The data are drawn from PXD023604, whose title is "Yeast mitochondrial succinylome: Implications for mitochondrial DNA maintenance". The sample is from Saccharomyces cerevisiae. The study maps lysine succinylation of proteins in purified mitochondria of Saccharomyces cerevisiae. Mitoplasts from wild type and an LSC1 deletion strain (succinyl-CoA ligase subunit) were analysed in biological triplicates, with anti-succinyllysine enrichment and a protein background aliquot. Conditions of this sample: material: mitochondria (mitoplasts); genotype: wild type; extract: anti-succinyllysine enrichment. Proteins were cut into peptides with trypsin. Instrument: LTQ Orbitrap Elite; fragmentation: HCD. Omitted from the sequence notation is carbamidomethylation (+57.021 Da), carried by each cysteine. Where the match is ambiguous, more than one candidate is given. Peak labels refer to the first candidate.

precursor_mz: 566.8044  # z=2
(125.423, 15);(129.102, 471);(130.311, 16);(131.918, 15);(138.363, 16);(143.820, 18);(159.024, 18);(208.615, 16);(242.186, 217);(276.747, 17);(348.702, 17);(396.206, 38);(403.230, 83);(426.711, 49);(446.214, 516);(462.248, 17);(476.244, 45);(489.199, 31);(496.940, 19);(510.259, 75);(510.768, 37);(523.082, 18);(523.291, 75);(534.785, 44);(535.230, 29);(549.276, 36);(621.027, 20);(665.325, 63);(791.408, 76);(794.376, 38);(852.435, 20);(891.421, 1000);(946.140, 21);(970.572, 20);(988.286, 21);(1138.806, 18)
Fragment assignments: 242.19 b2 | 403.23 y2 | 446.21 y6++ | 489.20 int(PEFD) | 510.26 y7++ | 665.33 y4 | 891.42 y6
Hits:
#1 LKPEFDK(+100.02)R: very high
Mods: succinylation on K7; Elemental formula: C51H81N13O16; Mass error: +1.6 ppm; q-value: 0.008; Protein: Peroxiredoxin PRX1, mitochondrial (PRX1, P34227); Residues whose order the peaks leave open: P3-E4, F5-D6, K7-R8